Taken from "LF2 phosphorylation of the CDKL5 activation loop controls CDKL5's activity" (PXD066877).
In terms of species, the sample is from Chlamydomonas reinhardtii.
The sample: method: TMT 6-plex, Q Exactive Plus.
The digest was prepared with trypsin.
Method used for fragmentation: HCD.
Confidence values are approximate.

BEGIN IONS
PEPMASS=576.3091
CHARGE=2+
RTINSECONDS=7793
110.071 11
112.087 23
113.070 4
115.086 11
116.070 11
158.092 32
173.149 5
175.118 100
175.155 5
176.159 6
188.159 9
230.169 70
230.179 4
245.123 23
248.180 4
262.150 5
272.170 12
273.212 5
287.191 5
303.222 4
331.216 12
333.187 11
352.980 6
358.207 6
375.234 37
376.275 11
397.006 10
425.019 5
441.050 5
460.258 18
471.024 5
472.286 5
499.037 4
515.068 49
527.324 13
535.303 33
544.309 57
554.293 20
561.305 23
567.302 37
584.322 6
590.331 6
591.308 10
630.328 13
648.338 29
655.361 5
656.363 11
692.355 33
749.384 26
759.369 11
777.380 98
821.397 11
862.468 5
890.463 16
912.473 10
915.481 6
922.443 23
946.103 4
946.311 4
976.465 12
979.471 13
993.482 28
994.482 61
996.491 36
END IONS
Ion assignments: y1 175.118; y2 262.150; y3 375.234; y5 591.308; y6 692.355; y7 821.397; b1 331.216; b2 460.258; b3 561.305; b4 648.338; b5 777.380; b6 890.463; y1-NH3 158.092; y2-NH3 245.123; y3-NH3 358.207; b4-H2O 630.328; b5-H2O 759.369; a1 303.222; a5 749.384; a6 862.468; parent-H2O(2+) 567.302; Imm-R-NH3 112.087; tag ion 230.169
First choice: (tmt)-TETSELSR, 0.99
Formula: C44[13C]4H83N12[15N]O19
Cleavages seen: 7 of 7
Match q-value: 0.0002
Measured neutral mass: 1150.604 Da
Residues whose order the peaks leave open: none